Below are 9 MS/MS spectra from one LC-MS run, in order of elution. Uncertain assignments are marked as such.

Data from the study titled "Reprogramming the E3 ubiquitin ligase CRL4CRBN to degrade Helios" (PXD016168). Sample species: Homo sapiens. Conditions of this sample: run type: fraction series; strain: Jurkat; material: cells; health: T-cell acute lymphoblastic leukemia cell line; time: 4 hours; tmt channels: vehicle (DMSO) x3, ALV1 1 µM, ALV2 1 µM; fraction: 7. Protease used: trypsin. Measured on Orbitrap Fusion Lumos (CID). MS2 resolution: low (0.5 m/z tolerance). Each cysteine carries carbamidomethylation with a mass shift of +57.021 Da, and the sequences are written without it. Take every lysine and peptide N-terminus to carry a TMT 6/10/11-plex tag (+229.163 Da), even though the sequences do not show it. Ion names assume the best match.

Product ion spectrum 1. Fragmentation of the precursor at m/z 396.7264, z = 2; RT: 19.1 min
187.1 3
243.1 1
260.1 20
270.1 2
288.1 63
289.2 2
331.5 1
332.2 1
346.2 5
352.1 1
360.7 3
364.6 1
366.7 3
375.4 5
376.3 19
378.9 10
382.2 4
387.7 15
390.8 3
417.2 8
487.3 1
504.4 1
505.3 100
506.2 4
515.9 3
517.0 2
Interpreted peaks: nothing assigned
Suggested sequence: none found

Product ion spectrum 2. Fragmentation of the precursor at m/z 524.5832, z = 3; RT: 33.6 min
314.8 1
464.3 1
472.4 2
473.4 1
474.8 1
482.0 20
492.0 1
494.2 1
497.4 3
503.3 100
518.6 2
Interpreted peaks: y3 (482.0)
Suggested sequence: RLEWEM[Oxidation]M[Oxidation]CR (prob. 90%)

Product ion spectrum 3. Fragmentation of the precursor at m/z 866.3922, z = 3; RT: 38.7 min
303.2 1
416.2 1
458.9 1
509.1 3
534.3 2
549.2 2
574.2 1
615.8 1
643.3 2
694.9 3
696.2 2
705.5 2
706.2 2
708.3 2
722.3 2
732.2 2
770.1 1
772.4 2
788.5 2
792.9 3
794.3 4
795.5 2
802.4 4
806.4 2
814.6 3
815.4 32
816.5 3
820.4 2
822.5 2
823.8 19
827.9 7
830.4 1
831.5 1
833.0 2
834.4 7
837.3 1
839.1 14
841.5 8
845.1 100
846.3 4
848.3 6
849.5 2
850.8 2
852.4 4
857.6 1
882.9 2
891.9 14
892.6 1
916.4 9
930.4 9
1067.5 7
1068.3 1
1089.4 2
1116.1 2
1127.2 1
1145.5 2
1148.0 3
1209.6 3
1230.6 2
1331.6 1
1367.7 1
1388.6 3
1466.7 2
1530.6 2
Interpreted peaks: y10²⁺ (534.3); y13²⁺ (694.9); b4 (696.2); y15²⁺ (792.9); y8 (815.4); y8 13C (816.5); b13²⁺ (834.4); y16²⁺ (841.5); b14²⁺ (891.9); b6 (916.4); y9 (930.4); y10 (1067.5); y10 13C (1068.3); b19²⁺ (1148.0); b9 (1209.6); y11 (1230.6); y12 (1331.6); y13 (1388.6)
Suggested sequence: DGM[Oxidation]M[Oxidation]YGPPVGTYHDPSAQEAGR (prob. 99%)

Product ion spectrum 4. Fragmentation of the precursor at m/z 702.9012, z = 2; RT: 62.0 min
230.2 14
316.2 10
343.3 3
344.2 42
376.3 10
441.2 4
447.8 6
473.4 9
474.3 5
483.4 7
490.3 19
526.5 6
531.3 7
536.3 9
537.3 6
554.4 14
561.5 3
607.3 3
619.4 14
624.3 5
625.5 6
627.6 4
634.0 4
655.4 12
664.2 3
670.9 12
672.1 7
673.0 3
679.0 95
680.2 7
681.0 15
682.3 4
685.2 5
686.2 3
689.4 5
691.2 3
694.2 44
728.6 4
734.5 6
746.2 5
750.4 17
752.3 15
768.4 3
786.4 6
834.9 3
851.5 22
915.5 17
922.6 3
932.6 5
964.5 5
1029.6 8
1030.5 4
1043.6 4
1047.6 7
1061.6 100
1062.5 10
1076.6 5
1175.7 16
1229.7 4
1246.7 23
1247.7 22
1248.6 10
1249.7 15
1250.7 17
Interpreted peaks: a1 (316.2); b1 (344.2); y1 (376.3); b2 (441.2); y2-NH3 (473.4); y2 (490.3); a3 (526.5); y7²⁺ (531.3); b3-H2O (536.3); b3 (554.4); y3 (619.4); b4 (655.4); prec-H2O²⁺ (694.2); y4 (750.4); b5-H2O (768.4); b5 (786.4); y5 (851.5); b6 (915.5); y6 (964.5); b7 (1029.6); b7 13C (1030.5); y7-H2O (1043.6); y7 (1061.6); y7 13C (1062.5)
Suggested sequence: NPLTMENK (prob. 99%)

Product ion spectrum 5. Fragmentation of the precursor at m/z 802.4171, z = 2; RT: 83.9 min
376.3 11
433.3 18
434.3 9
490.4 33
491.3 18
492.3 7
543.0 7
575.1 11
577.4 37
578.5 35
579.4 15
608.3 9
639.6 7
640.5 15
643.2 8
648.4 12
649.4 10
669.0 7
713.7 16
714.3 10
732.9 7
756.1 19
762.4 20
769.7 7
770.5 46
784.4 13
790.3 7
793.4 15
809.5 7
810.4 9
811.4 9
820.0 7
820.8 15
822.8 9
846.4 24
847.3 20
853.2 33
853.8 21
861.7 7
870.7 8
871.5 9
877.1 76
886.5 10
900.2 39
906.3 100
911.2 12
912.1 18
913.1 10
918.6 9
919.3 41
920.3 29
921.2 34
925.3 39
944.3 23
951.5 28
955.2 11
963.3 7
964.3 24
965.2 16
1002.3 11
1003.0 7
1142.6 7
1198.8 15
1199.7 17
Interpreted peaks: nothing assigned
Suggested sequence: no confident match

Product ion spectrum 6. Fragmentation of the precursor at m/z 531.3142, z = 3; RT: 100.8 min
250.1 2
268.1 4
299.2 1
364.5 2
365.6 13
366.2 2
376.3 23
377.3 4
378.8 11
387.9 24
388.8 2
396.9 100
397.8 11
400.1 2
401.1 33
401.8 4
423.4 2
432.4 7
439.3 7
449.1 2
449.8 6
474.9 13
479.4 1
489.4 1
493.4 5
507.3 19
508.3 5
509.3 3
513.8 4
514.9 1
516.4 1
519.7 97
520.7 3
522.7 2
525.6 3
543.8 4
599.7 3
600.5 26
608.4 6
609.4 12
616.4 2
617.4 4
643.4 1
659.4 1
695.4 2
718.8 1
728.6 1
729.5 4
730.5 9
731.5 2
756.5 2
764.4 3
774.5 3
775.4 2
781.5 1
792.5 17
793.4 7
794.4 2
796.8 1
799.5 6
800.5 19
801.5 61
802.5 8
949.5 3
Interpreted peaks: nothing assigned
Suggested sequence: unassigned

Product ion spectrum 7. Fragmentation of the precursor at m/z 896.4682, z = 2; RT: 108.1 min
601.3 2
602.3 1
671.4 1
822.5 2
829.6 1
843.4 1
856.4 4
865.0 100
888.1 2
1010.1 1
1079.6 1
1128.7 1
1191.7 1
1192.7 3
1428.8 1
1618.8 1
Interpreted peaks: y5 (601.3); b8 (1191.7)
Suggested sequence: AM[Oxidation]QNFLQLPEAER (prob. 60%)

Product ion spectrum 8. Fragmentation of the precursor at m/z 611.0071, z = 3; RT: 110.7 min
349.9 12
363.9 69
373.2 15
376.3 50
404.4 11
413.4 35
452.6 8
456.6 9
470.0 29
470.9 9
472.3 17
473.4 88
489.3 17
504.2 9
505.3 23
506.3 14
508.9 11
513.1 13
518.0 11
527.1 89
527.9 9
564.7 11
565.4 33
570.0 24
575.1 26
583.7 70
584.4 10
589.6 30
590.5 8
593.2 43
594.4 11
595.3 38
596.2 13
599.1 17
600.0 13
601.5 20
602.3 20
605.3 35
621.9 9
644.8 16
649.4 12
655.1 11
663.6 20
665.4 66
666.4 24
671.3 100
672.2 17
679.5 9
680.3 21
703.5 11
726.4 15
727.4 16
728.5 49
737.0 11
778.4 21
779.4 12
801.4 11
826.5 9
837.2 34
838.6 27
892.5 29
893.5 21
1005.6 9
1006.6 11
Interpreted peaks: nothing assigned
Suggested sequence: not identified

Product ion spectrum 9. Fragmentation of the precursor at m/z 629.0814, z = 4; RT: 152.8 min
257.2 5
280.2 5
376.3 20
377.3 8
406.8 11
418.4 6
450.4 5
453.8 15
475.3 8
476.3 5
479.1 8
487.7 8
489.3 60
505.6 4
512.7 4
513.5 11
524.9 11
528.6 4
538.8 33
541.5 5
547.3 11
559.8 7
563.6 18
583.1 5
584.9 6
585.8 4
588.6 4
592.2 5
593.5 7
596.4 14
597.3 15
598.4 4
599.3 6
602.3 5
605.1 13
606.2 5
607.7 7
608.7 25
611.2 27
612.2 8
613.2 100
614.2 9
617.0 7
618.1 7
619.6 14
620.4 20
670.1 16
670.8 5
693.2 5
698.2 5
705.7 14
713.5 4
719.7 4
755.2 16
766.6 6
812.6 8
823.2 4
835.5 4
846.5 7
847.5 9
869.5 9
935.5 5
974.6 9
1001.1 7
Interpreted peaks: y1 (376.3); y2 (513.5); a3 (599.3); y8-H2O²⁺ (619.6); y9²⁺ (693.2); y10²⁺ (766.6); y11²⁺ (823.2); b5 (869.5); b14²⁺ (1001.1)
Suggested sequence: M[Oxidation]SYLELM[Oxidation]EHPFFTLHK (prob. 90%)